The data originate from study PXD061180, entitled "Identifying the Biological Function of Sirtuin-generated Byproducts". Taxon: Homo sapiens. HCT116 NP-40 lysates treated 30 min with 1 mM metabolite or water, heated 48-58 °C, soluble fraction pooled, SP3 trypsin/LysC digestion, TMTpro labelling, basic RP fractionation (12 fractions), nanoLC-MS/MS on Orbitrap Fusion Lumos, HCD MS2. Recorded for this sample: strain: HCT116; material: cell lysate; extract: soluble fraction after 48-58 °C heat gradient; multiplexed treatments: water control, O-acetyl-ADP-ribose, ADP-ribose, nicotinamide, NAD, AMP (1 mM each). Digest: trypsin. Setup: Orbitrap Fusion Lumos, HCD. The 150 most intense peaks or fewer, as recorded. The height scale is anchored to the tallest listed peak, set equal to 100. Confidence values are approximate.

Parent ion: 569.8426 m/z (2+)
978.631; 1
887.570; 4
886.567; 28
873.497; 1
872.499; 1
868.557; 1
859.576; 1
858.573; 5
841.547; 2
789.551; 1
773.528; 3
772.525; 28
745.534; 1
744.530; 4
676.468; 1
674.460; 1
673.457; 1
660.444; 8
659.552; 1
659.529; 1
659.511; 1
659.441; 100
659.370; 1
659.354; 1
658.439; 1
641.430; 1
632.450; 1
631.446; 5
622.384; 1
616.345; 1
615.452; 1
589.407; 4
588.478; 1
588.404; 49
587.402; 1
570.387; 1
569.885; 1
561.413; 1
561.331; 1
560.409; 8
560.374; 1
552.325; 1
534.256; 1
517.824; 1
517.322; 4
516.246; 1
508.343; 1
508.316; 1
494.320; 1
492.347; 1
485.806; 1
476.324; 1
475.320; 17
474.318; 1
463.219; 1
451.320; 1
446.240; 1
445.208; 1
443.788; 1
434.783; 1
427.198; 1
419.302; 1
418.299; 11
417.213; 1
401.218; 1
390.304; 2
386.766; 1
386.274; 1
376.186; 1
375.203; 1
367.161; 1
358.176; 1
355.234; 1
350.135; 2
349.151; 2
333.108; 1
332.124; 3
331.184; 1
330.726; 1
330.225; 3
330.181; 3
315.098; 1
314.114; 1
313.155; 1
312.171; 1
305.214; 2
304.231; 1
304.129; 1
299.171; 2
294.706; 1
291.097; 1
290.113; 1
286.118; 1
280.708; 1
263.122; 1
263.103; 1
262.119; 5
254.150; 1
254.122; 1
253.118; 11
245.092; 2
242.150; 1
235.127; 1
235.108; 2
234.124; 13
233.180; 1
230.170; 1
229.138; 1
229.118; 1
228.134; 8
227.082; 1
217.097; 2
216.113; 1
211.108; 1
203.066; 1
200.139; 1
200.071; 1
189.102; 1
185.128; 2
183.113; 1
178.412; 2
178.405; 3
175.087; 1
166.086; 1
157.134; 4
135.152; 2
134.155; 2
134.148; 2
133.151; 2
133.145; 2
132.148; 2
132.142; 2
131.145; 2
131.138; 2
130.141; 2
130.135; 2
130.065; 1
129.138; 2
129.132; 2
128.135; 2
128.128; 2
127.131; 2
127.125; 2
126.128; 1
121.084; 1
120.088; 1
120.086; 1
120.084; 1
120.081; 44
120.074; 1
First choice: [+304.2071]-LGLALNFS 0.99
Formula: C47[13C]7H88N10[15N]2O14 | Mass error: -1.1 ppm | Share of listed intensity explained: 86% | Bonds covered: 6 of 7 | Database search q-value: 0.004 | Neutral mass: 1137.671 Da | Order not shown by the fragments: F7-S8
Annotated peaks: 253.118 y2, 367.161 y3, 418.299 b1, 475.320 b2, 588.404 b3, 659.441 b4, 772.525 b5, 886.567 b6, 235.108 y2-H2O, 349.151 y3-H2O, 350.135 y3-NH3, 463.219 y4-NH3, 534.256 y5-NH3, 641.430 b4-H2O, 868.557 b6-H2O, 390.304 a1, 560.409 a3, 631.446 a4, 744.530 a5, 858.573 a6, 561.331 precursor-NH3^2+, 157.134 LA-CO internal, 185.128 LA internal, 200.139 LN-CO internal, 228.134 LN internal, 234.124 NF-CO internal, 242.150 GLA internal, 262.119 NF internal, 299.171 ALN internal, 355.234 GLAL internal, 375.203 LNF internal, 446.240 ALNF internal, 120.081 Imm-F, 305.214 cleaved tag, 126.128 reporter, 127.125 reporter, 127.131 reporter, 128.128 reporter, 128.135 reporter, 129.132 reporter, 129.138 reporter, 130.135 reporter, 130.141 reporter, 131.138 reporter, 131.145 reporter, 132.142 reporter, 132.148 reporter, 133.145 reporter, 133.151 reporter, 134.148 reporter, 134.155 reporter, 135.152 reporter, 229.138 LN internal M+1, 235.127 NF-CO internal M+1, 254.122 y2 M+1, 263.122 NF internal M+1, 419.302 b1 M+1, 476.324 b2 M+1, 561.413 a3 M+1, 589.407 b3 M+1, 632.450 a4 M+1, 745.534 a5 M+1, 773.528 b5 M+1, 859.576 a6 M+1, 887.570 b6 M+1